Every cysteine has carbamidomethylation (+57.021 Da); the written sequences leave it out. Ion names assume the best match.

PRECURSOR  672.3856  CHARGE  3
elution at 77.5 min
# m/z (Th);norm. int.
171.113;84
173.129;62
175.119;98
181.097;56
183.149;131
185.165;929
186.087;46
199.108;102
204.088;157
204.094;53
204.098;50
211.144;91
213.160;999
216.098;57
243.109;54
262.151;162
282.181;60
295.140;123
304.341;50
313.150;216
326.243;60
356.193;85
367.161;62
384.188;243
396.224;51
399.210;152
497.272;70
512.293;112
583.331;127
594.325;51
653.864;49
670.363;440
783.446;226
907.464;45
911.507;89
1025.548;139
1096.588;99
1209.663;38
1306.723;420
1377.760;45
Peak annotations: 175.119 = y1 | 262.151 = y2 | 399.210 = y3 | 512.293 = y4 | 583.331 = y5 | 670.363 = y6 | 783.446 = y7 | 911.507 = y8 | 1025.548 = y9 | 1096.588 = y10 | 1209.663 = y11 | 1306.723 = y12 | 653.864 = y12^2 | 1377.760 = y13 | 213.160 = b2 | 326.243 = b3 | 185.165 = a2 | 171.113 = int(PT-28) | 181.097 = int(PT-18) | 183.149 = int(LP-28) | 186.087 = int(NA) | 199.108 = int(PT) | 211.144 = int(LP) | 216.098 = int(TN) | 243.109 = int(NQ) | 282.181 = int(APL) | 295.140 = int(PTN-18) | 313.150 = int(PTN) | 356.193 = int(NQL) | 384.188 = int(PTNA) | 396.224 = int(NAPL) | 594.325 = int(PTNAPL)
Peptide call: IVLPTNAPLANQLSALHSR
P(correct): 99%
Mods: none
Elemental formula: C89H151N27O26
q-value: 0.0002

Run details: Proteolytic enzyme: trypsin. These spectra were measured on Q Exactive.